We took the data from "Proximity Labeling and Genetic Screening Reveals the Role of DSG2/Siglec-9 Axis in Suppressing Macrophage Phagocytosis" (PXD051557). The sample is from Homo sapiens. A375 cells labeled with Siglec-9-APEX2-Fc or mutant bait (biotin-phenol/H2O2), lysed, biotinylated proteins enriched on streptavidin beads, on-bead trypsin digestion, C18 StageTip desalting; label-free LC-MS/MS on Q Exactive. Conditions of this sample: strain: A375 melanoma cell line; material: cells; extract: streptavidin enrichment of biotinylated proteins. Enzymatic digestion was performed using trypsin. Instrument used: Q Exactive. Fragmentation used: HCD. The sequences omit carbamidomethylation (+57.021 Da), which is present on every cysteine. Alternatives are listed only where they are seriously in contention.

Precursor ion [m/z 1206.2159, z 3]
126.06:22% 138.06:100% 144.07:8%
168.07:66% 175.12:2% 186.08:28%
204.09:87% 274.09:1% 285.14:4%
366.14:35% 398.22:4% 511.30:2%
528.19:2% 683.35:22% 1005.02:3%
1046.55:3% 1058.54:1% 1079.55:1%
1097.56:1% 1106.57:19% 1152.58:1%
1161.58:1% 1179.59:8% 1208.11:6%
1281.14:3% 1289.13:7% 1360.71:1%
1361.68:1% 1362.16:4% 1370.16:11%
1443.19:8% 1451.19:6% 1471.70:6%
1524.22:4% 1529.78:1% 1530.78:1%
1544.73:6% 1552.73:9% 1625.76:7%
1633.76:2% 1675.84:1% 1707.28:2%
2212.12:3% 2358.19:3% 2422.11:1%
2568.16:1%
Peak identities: 175.12 is y1+; 285.14 is b2+; 398.22 is b3+; 511.30 is b4+; 683.35 is b6+; 138.06 is HexNAc fragment oxonium; 144.07 is HexNAc fragment oxonium; 168.07 is HexNAc-2H2O oxonium; 186.08 is HexNAc-H2O oxonium; 204.09 is HexNAc oxonium; 366.14 is HexHexNAc oxonium; 528.19 is Hex2HexNAc oxonium; 1005.02 is Y0++; 1106.57 is Y1++; 1179.59 is Y1+Fuc++; 1208.11 is Y2++; 1281.14 is Y2+Fuc++; 1289.13 is Y3++; 1370.16 is Y4++; 1451.19 is Y5++; 2212.12 is Y1+; 2358.19 is Y1+Fuc+
Interpretation: FHLLGDPHTKN(+1606.59)CTLSIR via the M+1 peak
ID confidence: 0.90
Modified residues: an N-glycan of composition HexNAc4Hex4Fuc1 on N11
Chemical formula: C150H243N31O69S
Theoretical neutral mass: 3614.6180 Da
Explained intensity: 83%
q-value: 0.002
Organism: Homo sapiens
Stretches of unproven order: F1-H2, G5-D6, P7-I16